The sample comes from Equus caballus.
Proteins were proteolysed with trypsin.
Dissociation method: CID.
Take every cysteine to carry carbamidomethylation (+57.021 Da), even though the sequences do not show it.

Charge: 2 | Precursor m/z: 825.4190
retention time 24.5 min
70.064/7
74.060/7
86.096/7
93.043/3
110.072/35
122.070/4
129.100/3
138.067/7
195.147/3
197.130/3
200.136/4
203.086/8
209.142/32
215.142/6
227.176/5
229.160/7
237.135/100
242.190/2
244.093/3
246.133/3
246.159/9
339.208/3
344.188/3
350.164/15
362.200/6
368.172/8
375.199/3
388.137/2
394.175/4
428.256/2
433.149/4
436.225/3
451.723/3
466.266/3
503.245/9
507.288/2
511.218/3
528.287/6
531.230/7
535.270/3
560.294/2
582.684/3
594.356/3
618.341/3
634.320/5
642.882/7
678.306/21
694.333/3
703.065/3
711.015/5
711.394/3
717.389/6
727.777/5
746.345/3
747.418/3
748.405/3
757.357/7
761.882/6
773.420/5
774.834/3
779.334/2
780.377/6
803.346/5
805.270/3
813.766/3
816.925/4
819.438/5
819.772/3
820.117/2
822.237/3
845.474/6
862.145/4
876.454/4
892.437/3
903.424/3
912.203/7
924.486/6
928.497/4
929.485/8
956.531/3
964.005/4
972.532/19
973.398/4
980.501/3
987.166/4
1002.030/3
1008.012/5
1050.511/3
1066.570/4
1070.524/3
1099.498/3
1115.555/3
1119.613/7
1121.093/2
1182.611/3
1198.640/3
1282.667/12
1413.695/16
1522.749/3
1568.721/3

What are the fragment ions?
246.16 y2 | 535.27 y5 | 747.42 y7 | 972.53 y9 | 1119.61 y10 | 560.29 y10^2 | 1282.67 y11 | 1413.70 y12 | 237.14 b2 | 368.17 b3 | 531.23 b4 | 678.31 b5 | 903.42 b7 | 1115.56 b9 | 350.16 b3-H2O | 757.36 b6-H2O | 694.33 b12-NH3^2 | 209.14 a2 | 503.25 a4 | 203.09 internal-MA | 70.06 P immonium | 86.10 L/I immonium | 110.07 H immonium

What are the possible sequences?
HVMYFPQIVSMAAR
Conf.: firm, 99%
Close rivals: none close

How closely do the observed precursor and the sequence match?
A theoretical m/z of 825.4182 puts the error at +1.0 ppm.